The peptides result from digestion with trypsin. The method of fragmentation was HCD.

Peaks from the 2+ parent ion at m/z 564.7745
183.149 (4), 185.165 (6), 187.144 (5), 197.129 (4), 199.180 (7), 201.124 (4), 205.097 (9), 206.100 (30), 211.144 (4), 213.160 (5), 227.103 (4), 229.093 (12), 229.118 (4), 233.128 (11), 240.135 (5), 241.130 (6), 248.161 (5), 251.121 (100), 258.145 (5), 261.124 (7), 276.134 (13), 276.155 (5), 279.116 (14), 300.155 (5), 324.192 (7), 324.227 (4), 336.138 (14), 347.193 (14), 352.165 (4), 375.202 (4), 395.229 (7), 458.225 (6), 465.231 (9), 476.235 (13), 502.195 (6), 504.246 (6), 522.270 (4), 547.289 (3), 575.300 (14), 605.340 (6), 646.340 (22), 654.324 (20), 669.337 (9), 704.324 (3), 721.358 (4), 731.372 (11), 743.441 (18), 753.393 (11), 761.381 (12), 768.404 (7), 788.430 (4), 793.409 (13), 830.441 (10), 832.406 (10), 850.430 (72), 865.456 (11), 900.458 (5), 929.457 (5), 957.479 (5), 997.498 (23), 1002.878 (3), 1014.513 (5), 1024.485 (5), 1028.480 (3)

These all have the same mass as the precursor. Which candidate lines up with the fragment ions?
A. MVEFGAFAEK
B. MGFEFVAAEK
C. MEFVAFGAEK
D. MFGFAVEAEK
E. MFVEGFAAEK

D = MFGFAVEAEK. Matches (b and y ions) = 3 for A, 5 for B, 3 for C, 10 for D and 5 for E.

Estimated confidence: 99%
Peak identities: y2 at 276.155; y3 at 347.193; y4 at 476.235; y5 at 575.300; y6 at 646.340; y7 at 793.409; y8 at 850.430; y9 at 997.498; b2 at 279.116; b3 at 336.138; y2-H2O at 258.145; y4-H2O at 458.225; a2 at 251.121; internal FG at 205.097; internal VE at 229.118; internal GFA at 276.134; internal AVE at 300.155; internal FGF at 352.165; internal GFAV at 375.202
Likely also present: SLPYFIM[Oxidation]SR, charge 2, m/z 565.29; its peaks: b2 at 201.124; y4 at 522.270; y5 at 669.337; y6 at 832.406; y7 at 929.457